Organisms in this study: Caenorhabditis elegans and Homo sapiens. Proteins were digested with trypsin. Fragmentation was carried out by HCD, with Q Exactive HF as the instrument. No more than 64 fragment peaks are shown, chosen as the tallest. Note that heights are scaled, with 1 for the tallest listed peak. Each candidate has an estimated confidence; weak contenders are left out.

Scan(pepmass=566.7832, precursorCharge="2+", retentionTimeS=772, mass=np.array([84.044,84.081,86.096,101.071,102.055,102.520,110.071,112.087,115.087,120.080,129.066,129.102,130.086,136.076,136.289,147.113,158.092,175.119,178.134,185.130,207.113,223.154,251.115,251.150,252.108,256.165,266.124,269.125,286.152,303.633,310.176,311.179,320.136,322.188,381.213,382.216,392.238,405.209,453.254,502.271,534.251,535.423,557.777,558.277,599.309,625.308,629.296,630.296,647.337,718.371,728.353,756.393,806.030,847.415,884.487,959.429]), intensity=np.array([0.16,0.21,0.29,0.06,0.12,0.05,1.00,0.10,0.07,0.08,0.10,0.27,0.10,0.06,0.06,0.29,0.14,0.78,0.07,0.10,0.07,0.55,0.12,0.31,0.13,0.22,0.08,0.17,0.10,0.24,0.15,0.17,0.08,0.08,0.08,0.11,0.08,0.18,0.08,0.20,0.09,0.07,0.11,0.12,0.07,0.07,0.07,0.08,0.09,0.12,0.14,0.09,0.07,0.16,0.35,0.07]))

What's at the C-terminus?
R (arginine).

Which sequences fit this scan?
EREALETER (0.99)

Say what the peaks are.
84.044 imm(E-H2O), 86.096 imm(L/I), 102.055 a1, 112.087 imm(R-NH3), 158.092 y1-NH3, 175.119 y1, 269.125 b2-NH3, 286.152 b2, 405.209 y3, 534.251 y4, 557.777 prec-H2O++, 558.277 prec-NH3++, 599.309 b5, 647.337 y5, 718.371 y6, 728.353 b6, 847.415 y7

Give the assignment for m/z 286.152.
m/z 286.152 is due to b2, that is, the first 2 residues (ER), charge 1+.

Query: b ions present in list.
b2, b5 and b6.

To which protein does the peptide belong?
Tyrosine--tRNA ligase, mitochondrial (YARS2, Q9Y2Z4, Homo sapiens), residues 128 to 136.